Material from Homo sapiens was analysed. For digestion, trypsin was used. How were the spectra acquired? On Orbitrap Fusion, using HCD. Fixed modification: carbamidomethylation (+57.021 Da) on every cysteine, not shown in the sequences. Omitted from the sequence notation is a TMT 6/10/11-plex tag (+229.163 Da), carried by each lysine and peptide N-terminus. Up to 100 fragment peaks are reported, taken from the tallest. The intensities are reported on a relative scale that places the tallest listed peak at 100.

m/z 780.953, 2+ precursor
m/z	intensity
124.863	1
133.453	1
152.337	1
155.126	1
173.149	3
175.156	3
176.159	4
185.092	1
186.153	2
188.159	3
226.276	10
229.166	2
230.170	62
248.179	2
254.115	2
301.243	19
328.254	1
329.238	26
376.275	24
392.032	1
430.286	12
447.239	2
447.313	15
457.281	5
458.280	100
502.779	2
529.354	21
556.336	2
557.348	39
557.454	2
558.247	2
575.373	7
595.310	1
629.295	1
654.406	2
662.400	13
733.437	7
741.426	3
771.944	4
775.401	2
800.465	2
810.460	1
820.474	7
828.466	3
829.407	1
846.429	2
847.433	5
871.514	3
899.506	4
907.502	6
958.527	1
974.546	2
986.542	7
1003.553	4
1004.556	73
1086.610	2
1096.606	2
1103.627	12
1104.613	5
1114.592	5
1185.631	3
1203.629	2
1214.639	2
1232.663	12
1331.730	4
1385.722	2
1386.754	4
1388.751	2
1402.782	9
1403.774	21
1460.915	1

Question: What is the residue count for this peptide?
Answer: Number of residues: 11.

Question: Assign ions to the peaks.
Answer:
mz,ion
376.275,y(1) +K
447.313,y(2) +A
575.373,y(3) +Q
662.400,y(4) +S
733.437,y(5) +A
820.474,y(6) +S
907.502,y(7) +S
1004.556,y(8) +P
502.779,y(8)++
1103.627,y(9) +V
1232.663,y(10) +E
329.238,b(1) +V
458.280,b(2) +E
557.348,b(3) +V
654.406,b(4) +P
741.426,b(5) +S
828.466,b(6) +S
899.506,b(7) +A
986.542,b(8) +S
1114.592,b(9) +Q
1185.631,b(10) +A
1086.610,y(9)-NH3
1214.639,y(10)-H2O
810.460,b(6)-H2O
301.243,a(1)
430.286,a(2)
529.354,a(3)
800.465,a(6)
771.944,prec-H2O++
185.092,int(PS)
558.247,int(PSSASQ)
230.170,intact tag

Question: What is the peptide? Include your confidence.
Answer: VEVPSSASQAK 99%

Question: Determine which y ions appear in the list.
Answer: y1, y2, y3, y4, y5, y6, y7, y8, y9 and y10.

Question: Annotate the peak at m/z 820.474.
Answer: The ion at m/z 820.474 is y(6), corresponding to the last 6 residues (SASQAK), charge 1+.

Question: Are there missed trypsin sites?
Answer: Zero missed sites.

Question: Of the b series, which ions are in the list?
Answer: b1, b2, b3, b4, b5, b6, b7, b8, b9 and b10.